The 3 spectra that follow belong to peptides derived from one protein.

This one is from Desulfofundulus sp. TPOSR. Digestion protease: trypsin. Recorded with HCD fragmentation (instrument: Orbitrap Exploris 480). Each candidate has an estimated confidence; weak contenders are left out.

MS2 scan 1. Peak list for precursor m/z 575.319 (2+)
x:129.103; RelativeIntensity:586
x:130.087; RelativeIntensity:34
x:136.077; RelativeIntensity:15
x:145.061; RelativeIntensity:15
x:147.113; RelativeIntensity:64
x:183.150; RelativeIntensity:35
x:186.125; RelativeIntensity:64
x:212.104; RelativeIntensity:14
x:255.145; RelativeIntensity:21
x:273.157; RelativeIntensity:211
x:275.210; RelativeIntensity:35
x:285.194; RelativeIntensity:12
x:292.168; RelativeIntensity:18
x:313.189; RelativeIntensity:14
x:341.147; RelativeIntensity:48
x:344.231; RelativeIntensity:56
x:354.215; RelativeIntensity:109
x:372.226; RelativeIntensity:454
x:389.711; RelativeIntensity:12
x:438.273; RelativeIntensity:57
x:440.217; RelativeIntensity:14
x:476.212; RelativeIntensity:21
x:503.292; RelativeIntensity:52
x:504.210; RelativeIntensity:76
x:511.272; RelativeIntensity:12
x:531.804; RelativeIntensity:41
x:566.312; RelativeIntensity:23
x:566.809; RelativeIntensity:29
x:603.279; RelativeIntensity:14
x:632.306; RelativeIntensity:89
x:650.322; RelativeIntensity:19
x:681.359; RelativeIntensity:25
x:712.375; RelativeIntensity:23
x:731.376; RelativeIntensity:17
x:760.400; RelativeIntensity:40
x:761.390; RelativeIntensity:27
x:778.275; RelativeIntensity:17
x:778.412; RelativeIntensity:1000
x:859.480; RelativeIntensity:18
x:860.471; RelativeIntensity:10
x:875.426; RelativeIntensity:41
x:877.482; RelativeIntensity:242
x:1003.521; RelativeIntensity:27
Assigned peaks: y(1)-H2O 129.103, y(1)-NH3 130.087, imm Y 136.077, b(2) 145.061, y(1) 147.113, internal-GK 186.125, internal-PN 212.104, b(3)-H2O 255.145, b(3) 273.157, y(2) 275.210, internal-GKV 285.194, b(6)²⁺ 292.168, internal-PNE 341.147, a(4) 344.231, b(4)-H2O 354.215, b(4) 372.226, y(6)²⁺ 389.711, y(3) 438.273, internal-VPNE 440.217, y(8)²⁺ 503.292, internal-PNEY 504.210, y(9)²⁺ 531.804, parent-H2O²⁺ 566.312, parent-NH3²⁺ 566.809, internal-PNEYK 632.306, y(5) 681.359, y(6)-H2O 760.400, y(6)-NH3 761.390, y(6) 778.412, b(8) 875.426, y(7) 877.482, b(9) 1003.521
Best match: SGKVPNEYKK
How sure: 0.99
Other candidates: n/a

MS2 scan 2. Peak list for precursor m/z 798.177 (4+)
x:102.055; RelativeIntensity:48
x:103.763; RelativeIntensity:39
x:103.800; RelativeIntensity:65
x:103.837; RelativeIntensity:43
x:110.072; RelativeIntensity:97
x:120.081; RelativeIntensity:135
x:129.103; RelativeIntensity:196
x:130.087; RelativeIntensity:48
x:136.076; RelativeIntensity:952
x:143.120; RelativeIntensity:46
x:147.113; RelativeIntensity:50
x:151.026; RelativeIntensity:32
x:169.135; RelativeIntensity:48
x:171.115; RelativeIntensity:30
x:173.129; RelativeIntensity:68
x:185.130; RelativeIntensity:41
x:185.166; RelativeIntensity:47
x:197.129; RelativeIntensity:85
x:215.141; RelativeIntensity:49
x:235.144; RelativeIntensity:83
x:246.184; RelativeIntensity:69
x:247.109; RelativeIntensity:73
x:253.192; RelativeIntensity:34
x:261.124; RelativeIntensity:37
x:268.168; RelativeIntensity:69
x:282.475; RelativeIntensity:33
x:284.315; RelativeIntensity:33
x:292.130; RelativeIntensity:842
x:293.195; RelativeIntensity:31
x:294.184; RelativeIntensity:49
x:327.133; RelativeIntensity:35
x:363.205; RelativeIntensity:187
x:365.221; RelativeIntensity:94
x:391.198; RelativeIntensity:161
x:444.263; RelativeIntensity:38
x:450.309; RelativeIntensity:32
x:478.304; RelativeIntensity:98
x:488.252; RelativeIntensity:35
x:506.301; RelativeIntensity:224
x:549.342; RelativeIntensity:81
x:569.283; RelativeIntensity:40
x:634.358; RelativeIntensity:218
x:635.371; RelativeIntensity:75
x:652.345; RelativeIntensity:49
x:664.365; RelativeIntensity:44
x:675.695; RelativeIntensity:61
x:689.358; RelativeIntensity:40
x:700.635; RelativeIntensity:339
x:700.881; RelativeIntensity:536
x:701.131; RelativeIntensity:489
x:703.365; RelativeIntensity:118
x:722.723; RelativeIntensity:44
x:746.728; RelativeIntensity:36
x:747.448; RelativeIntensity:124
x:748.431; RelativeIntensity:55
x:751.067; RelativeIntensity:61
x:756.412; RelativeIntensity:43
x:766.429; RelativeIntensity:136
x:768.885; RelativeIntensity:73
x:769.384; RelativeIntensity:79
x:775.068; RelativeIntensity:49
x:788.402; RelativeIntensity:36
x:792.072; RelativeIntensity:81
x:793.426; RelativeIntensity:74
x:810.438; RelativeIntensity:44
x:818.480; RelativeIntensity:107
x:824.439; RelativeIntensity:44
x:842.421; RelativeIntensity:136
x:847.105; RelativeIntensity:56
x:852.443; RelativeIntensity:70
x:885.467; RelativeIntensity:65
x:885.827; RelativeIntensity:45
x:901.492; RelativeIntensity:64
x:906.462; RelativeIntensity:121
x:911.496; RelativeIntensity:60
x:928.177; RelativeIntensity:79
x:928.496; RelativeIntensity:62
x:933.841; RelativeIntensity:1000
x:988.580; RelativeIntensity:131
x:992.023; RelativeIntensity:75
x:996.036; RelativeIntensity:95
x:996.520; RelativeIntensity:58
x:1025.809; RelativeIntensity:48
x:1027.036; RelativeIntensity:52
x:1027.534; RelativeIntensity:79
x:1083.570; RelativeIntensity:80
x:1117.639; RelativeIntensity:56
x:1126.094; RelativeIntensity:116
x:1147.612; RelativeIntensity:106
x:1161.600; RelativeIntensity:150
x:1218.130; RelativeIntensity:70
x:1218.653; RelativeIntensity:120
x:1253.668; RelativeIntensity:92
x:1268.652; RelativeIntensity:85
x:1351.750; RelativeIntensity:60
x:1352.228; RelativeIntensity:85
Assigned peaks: imm E 102.055, imm H 110.072, imm F 120.081, y(1)-H2O 129.103, y(1)-NH3 130.087, imm Y 136.076, internal-VA-CO 143.120, y(1) 147.113, internal-VP-CO 169.135, internal-VA 171.115, internal-AI 185.130, internal-VP 197.129, internal-TL 215.141, y(2) 246.184, internal-PY 261.124, internal-PVA 268.168, b(3) 292.130, internal-VPP 294.184, a(4) 363.205, internal-PPVA 365.221, b(4) 391.198, internal-PPVAI 478.304, b(5) 488.252, y(4) 506.301, internal-PPVAIA 549.342, y(6) 634.358, y(7) 747.448, y(21)³⁺ 751.067, y(14)²⁺ 766.429, y(8) 818.480, y(26)³⁺ 901.492, y(27)³⁺ 933.841, y(10) 988.580, y(21)²⁺ 1126.094, y(22)²⁺ 1161.600, y(23)²⁺ 1218.130, y(24)²⁺ 1253.668
Best match: GAYVPPVAIAGGFTLEDHMFKGLAIGAPYVK
How sure: 0.99
Other candidates: n/a

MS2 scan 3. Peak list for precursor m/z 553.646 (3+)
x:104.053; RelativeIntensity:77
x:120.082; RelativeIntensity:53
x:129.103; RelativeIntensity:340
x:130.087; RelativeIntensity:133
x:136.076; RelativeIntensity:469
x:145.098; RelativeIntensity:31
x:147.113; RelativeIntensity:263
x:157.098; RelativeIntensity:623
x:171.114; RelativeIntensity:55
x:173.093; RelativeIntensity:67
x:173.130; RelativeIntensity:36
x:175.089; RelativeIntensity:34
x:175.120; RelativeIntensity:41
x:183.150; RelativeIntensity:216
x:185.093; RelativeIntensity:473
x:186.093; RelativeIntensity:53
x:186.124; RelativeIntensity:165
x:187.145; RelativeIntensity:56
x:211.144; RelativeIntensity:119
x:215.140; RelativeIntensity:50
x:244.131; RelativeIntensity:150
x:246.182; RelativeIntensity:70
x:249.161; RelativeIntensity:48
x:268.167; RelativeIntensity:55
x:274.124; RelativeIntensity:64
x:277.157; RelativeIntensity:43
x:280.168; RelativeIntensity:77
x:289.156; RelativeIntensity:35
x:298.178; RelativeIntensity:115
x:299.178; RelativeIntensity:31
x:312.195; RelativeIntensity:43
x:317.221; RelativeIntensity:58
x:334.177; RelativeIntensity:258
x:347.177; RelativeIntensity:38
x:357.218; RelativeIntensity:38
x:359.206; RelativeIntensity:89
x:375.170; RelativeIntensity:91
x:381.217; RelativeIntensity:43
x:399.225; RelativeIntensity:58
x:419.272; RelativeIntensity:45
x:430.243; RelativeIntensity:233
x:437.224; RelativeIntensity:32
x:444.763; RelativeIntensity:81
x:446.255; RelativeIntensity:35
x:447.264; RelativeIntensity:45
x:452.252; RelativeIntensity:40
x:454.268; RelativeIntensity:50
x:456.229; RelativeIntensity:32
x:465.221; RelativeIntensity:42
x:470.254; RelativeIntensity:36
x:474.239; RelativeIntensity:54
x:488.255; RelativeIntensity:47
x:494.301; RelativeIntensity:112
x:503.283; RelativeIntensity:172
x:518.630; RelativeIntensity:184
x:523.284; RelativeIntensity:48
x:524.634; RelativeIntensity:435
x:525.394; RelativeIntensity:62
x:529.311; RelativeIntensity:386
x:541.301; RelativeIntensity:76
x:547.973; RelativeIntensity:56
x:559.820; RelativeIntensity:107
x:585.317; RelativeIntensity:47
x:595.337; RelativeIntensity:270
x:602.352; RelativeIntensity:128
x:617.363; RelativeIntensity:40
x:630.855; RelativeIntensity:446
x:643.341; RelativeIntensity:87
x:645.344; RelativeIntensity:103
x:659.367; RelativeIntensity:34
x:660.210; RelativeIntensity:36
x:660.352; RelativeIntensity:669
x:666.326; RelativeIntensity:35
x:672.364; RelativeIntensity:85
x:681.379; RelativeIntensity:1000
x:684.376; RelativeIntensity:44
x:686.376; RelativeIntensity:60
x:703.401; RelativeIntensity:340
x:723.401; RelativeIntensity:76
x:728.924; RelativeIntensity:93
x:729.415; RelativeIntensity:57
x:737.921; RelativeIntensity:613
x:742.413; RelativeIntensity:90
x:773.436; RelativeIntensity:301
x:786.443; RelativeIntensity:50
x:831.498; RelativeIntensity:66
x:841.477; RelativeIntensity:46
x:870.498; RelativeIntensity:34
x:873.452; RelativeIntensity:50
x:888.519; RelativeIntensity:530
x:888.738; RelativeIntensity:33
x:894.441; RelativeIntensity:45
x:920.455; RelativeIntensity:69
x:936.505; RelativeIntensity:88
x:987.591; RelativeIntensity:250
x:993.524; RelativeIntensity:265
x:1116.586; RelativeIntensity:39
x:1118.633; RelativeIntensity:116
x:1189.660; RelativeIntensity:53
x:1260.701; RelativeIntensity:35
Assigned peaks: imm M 104.053, y(1)-H2O 129.103, y(1)-NH3 130.087, internal-TA-CO 145.098, y(1) 147.113, a(2) 157.098, internal-AV 171.114, internal-TA 173.093, internal-PL-CO 183.150, b(2) 185.093, internal-GK 186.124, internal-LT-CO 187.145, internal-PL 211.144, internal-LT 215.140, internal-TAA 244.131, y(2) 246.182, internal-AAM 274.124, b(3)-H2O 280.168, b(3) 298.178, internal-PLT 312.195, y(3) 317.221, internal-LTAA 357.218, internal-TAAM 375.170, b(4)-H2O 381.217, b(4) 399.225, y(9)²⁺ 444.763, b(5)-H2O 452.252, internal-PLTAA 454.268, y(10)²⁺ 494.301, y(5) 503.283, b(6)-H2O 523.284, y(16)³⁺ 524.634, b(6) 541.301, parent-NH3³⁺ 547.973, y(11)²⁺ 559.820, y(12)²⁺ 595.337, y(6) 602.352, y(13)²⁺ 630.855, y(14)²⁺ 681.379, y(7)-NH3 686.376, y(7) 703.401, y(15)-H2O²⁺ 728.924, y(15)-NH3²⁺ 729.415, y(15)²⁺ 737.921, y(16)²⁺ 786.443, y(8) 831.498, y(9)-H2O 870.498, y(9) 888.519, y(10) 987.591, y(11) 1118.633, y(12) 1189.660, y(13) 1260.701
Best match: SPLTAAMVGKTVGEAVK
How sure: 0.99
Other candidates: n/a

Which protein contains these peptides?
Glutamate synthase domain-containing protein 2 (SAMN02745219_02632, A0A1M6JKA8, Desulfofundulus thermosubterraneus).

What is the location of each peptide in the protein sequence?
GAYVPPVAIAGGFTLEDHMFKGLAIGAPYVK (369-399), SPLTAAMVGKTVGEAVK (406-422), SGKVPNEYKK (423-432).

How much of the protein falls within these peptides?
In residues: 58 of 526, or 11%.